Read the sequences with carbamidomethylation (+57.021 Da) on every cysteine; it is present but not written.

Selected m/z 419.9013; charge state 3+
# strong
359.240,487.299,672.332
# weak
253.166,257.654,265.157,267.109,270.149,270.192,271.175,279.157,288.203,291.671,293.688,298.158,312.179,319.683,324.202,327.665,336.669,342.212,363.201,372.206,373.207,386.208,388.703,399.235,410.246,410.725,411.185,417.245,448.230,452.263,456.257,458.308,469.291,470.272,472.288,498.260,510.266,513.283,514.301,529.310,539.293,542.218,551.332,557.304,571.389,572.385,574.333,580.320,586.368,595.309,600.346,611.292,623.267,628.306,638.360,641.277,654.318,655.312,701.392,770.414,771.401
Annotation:
m/z 288.203: y2 +LR
m/z 359.240: y3 +A
m/z 487.299: y4 +Q
m/z 586.368: y5 +V
m/z 293.688: y5++
m/z 701.392: y6 +D
m/z 270.192: b2 +LR
m/z 456.257: b4 +AD
m/z 557.304: b5 +T
m/z 279.157: b5++
m/z 672.332: b6 +D
m/z 336.669: b6++
m/z 771.401: b7 +V
m/z 386.208: b7++
m/z 271.175: y2-NH3
m/z 342.212: y3-NH3
m/z 469.291: y4-H2O
m/z 470.272: y4-NH3
m/z 253.166: b2-NH3
m/z 324.202: b3-NH3
m/z 539.293: b5-H2O
m/z 270.149: b5-H2O++
m/z 654.318: b6-H2O
m/z 327.665: b6-H2O++
m/z 529.310: a5
Leading candidate: LRADTDVQALR
Estimated confidence: firm
Modified residues: none | Molecular formula: C52H92N18O18 | Share of listed intensity explained: 78% | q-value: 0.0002 | Neutral mass: 1256.682 Da | Cleavage: one end was not made by the enzyme | Residues the ladder does not order: L1-R2, A3-D4, L10-R11

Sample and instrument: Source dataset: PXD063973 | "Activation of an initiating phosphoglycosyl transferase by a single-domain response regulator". Material from Myxococcus xanthus DK 1622 was analysed. Sample conditions: strain: DK1622 background; material: cells. Protein digestion was performed with trypsin. MS/MS on Orbitrap Exploris 480, fragmentation by HCD.